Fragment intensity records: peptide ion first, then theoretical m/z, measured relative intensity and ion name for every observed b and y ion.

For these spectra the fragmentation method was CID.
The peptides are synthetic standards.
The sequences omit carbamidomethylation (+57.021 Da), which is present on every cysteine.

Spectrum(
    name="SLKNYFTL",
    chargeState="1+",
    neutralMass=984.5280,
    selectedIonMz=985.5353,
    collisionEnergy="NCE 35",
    mzs=[898.503, 854.441, 785.419, 753.393, 657.324, 606.325, 543.281, 443.261, 380.218, 329.218],
    intensities=[1, 89, 39, 100, 3, 42, 2, 17, 3, 3],
    assignment=["y7", "b7", "y6", "b6", "y5", "b5", "y4", "b4", "y3", "b3"]
)

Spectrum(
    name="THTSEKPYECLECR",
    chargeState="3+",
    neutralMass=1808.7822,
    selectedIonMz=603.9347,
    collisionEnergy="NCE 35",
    mzs=[1126.466, 1029.413, 866.349, 786.345, 738.327, 737.307, 735.821, 692.305, 684.331, 673.806, 627.784, 563.736, 556.236, 537.249, 472.727, 464.192, 340.162, 335.150, 278.622, 239.114],
    intensities=[10, 1, 5, 100, 6, 12, 37, 3, 2, 2, 4, 16, 2, 2, 1, 6, 3, 11, 5, 23],
    assignment=["y8", "y7", "y6", "y12(2+)", "b12(2+)", "y5", "y11(2+)", "y10(2+)", "b6", "b11(2+)", "y9(2+)", "y8(2+)", "b5", "b9(2+)", "b8(2+)", "y3", "b3", "y2", "b5(2+)", "b2"]
)

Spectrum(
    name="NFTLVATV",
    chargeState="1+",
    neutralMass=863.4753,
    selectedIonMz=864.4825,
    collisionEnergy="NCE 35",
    mzs=[747.404, 646.356, 603.371, 575.319, 502.324, 476.250, 389.239, 363.166, 262.119],
    intensities=[100, 60, 7, 64, 5, 15, 3, 3, 2],
    assignment=["b7", "b6", "y6", "b5", "y5", "b4", "y4", "b3", "b2"]
)

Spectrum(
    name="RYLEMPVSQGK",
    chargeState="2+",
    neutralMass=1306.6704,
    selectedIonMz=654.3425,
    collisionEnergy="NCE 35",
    mzs=[1161.572, 1151.577, 1104.551, 988.513, 976.492, 889.460, 875.429, 790.392, 746.387, 693.339, 615.346, 581.290, 562.298, 518.293, 488.750, 445.234, 433.256, 419.225, 395.699, 332.193, 320.172, 259.650, 204.134],
    intensities=[23, 10, 53, 4, 34, 88, 5, 4, 32, 100, 56, 13, 57, 3, 3, 2, 7, 45, 4, 7, 2, 2, 12],
    assignment=["b10", "y10", "b9", "y9", "b8", "b7", "y8", "b6", "y7", "b5", "y6", "b10(2+)", "b4", "y5", "b8(2+)", "b7(2+)", "b3", "y4", "b6(2+)", "y3", "b2", "y5(2+)", "y2"]
)

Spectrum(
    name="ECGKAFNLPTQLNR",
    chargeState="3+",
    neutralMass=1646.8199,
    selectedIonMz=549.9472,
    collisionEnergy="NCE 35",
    mzs=[920.429, 728.405, 680.340, 631.352, 530.305, 460.718, 421.248, 402.246, 364.706, 289.162],
    intensities=[12, 100, 16, 19, 12, 19, 6, 12, 94, 6],
    assignment=["b8", "y6", "b12(2+)", "y5", "y4", "b8(2+)", "y7(2+)", "y3", "y6(2+)", "y2"]
)

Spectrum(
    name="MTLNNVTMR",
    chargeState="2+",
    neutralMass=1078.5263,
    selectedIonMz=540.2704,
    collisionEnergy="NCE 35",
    mzs=[948.493, 905.422, 847.445, 774.381, 734.361, 673.334, 620.318, 574.265, 506.276, 474.750, 460.222, 424.226, 407.207, 346.180, 306.159, 233.095, 175.119],
    intensities=[24, 3, 100, 3, 76, 15, 34, 7, 24, 22, 9, 38, 75, 3, 15, 22, 5],
    assignment=["y8", "b8", "y7", "b7", "y6", "b6", "y5", "b5", "y4", "y8(2+)", "b4", "y7(2+)", "y3", "b3", "y2", "b2", "y1"]
)

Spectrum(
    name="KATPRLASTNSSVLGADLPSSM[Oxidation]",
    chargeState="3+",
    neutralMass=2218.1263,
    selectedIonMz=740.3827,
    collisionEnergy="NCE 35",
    mzs=[1179.556, 1027.547, 984.031, 959.981, 940.515, 906.424, 891.989, 835.447, 793.340, 777.934, 713.904, 665.281, 657.362, 607.828, 564.312, 550.254, 520.796, 463.775, 437.170, 253.085],
    intensities=[2, 22, 16, 1, 6, 7, 100, 14, 7, 13, 22, 19, 19, 4, 2, 4, 2, 3, 25, 2],
    assignment=["y12", "b21(2+)", "b20(2+)", "y19(2+)", "b19(2+)", "y9", "b18(2+)", "b17(2+)", "y8", "b16(2+)", "b14(2+)", "y6", "b13(2+)", "b12(2+)", "b11(2+)", "y5", "b10(2+)", "b9(2+)", "y4", "y2"]
)

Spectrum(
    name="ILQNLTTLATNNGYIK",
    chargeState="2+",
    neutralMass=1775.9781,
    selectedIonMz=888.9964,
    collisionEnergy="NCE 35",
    mzs=[1630.880, 1550.817, 1517.796, 1422.759, 1354.733, 1308.716, 1297.711, 1195.632, 1183.668, 1094.584, 1069.625, 993.536, 968.578, 897.540, 880.452, 832.454, 809.415, 784.456, 775.912, 708.367, 683.409, 654.862, 594.325, 582.361, 480.282, 469.277, 423.260, 355.234, 260.197],
    intensities=[9, 1, 7, 10, 3, 6, 4, 61, 3, 36, 8, 33, 22, 9, 100, 2, 67, 9, 14, 26, 7, 1, 9, 15, 5, 4, 3, 2, 1],
    assignment=["b15", "y14", "b14", "y13", "b13", "y12", "b12", "y11", "b11", "y10", "b10", "y9", "b9", "b8", "y8", "y15(2+)", "y7", "b7", "y14(2+)", "y6", "b6", "y12(2+)", "y5", "b5", "y4", "b4", "y3", "b3", "y2"]
)

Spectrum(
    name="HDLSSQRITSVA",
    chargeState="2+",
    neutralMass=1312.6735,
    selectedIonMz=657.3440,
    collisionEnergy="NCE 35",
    mzs=[1176.622, 1125.565, 1061.595, 1038.533, 948.511, 937.485, 861.479, 824.401, 774.447, 668.300, 646.388, 612.820, 588.815, 563.286, 540.241, 531.301, 519.770, 490.287, 469.246, 453.209, 431.243, 412.704, 366.177, 276.155, 253.093],
    intensities=[31, 3, 79, 6, 51, 18, 22, 7, 7, 3, 10, 100, 15, 51, 12, 6, 45, 3, 13, 7, 6, 12, 12, 3, 34],
    assignment=["y11", "b10", "y10", "b9", "y9", "b8", "y8", "b7", "y7", "b6", "y6", "b11(2+)", "y11(2+)", "b10(2+)", "b5", "y10(2+)", "b9(2+)", "y5", "b8(2+)", "b4", "y8(2+)", "b7(2+)", "b3", "y3", "b2"]
)

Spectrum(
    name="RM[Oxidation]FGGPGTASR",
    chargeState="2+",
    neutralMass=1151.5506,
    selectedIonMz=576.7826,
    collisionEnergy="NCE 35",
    mzs=[996.457, 978.446, 891.414, 849.421, 820.377, 719.329, 702.353, 645.331, 588.310, 565.255, 508.234, 498.732, 491.257, 489.727, 451.212, 446.211, 434.236, 410.692, 333.188, 304.144, 262.151, 175.119],
    intensities=[95, 70, 60, 65, 30, 10, 50, 20, 30, 35, 15, 20, 5, 15, 20, 10, 5, 15, 100, 15, 10, 40],
    assignment=["y10", "b10", "b9", "y9", "b8", "b7", "y8", "y7", "y6", "b5", "b4", "y10(2+)", "y5", "b10(2+)", "b3", "b9(2+)", "y4", "b8(2+)", "y3", "b2", "y2", "y1"]
)